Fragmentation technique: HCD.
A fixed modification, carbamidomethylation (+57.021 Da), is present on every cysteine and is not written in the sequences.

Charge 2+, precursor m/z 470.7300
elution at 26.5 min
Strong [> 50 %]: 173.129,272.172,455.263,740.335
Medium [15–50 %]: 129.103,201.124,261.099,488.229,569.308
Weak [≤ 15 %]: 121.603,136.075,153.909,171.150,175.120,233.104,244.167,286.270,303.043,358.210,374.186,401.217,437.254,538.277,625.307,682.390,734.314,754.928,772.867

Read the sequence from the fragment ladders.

Neutral precursor mass: 939.445 Da, from m/z 470.7300 at charge 2+.

y ladder from the C-terminus, baseline water + proton = 19.018:
y1 175.120: +156.102 = R
y2 272.172: +97.052 = P
y3 401.217: +129.045 = E
y4 538.277: +137.060 = H
y5 625.307: +87.030 = S
y6 740.335: +115.028 = D
Delta mass, final y ion to intact peptide (MH+): 200.12 = a gap that may be L/I + S, or T + V (this step gives no order)

These singly charged ions give only part of the sequence: {200.12}DSHEPR.

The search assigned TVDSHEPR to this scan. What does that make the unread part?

Gap 200.12 -> TV (200.116)
Whole peptide: calculated 939.441 Da, measured 939.445.

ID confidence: almost certain
Peak identities: 175.12 [y1], 272.17 [y2], 401.22 [y3], 538.28 [y4], 625.31 [y5], 740.34 [y6], 201.12 [b2], 173.13 [a2]